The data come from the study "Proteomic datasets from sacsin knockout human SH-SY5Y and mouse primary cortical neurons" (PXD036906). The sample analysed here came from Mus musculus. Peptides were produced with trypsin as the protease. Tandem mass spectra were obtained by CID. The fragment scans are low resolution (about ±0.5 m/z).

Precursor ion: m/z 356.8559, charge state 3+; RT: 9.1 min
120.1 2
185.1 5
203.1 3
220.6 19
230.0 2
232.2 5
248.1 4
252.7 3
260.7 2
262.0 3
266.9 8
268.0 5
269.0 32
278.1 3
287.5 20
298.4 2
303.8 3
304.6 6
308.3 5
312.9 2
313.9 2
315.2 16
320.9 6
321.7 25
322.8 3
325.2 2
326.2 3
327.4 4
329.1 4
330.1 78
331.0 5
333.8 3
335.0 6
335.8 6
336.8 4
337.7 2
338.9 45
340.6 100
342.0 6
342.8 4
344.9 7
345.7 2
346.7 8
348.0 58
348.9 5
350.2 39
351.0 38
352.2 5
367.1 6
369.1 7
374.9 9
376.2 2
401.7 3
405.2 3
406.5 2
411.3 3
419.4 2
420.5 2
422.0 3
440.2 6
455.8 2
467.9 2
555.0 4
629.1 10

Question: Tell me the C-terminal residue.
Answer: Arginine, R.

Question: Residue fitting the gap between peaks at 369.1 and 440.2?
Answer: Spacing 71.1 -> alanine (A), residue mass 71.0.

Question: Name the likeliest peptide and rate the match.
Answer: (+229.16)-HFDAHGR
ID confidence: strong
Runners-up: none close

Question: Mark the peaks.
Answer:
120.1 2 ?
185.1 5 ?
203.1 3 ?
220.6 19 y4²⁺
230.0 2 ?
232.2 5 y2
248.1 4 ?
252.7 3 ?
260.7 2 ?
262.0 3 ?
266.9 8 ?
268.0 5 ?
269.0 32 ?
278.1 3 ?
287.5 20 ?
298.4 2 ?
303.8 3 ?
304.6 6 ?
308.3 5 ?
312.9 2 ?
313.9 2 ?
315.2 16 b3²⁺
320.9 6 ?
321.7 25 ?
322.8 3 ?
325.2 2 ?
326.2 3 ?
327.4 4 ?
329.1 4 ?
330.1 78 ?
331.0 5 ?
333.8 3 ?
335.0 6 ?
335.8 6 ?
336.8 4 ?
337.7 2 ?
338.9 45 ?
340.6 100 ?
342.0 6 ?
342.8 4 ?
344.9 7 ?
345.7 2 ?
346.7 8 ?
348.0 58 ?
348.9 5 ?
350.2 39 ?
351.0 38 ?
352.2 5 ?
367.1 6 b1
369.1 7 y3
374.9 9 ?
376.2 2 ?
401.7 3 ?
405.2 3 ?
406.5 2 ?
411.3 3 ?
419.4 2 ?
420.5 2 ?
422.0 3 ?
440.2 6 y4
455.8 2 ?
467.9 2 ?
555.0 4 ?
629.1 10 b3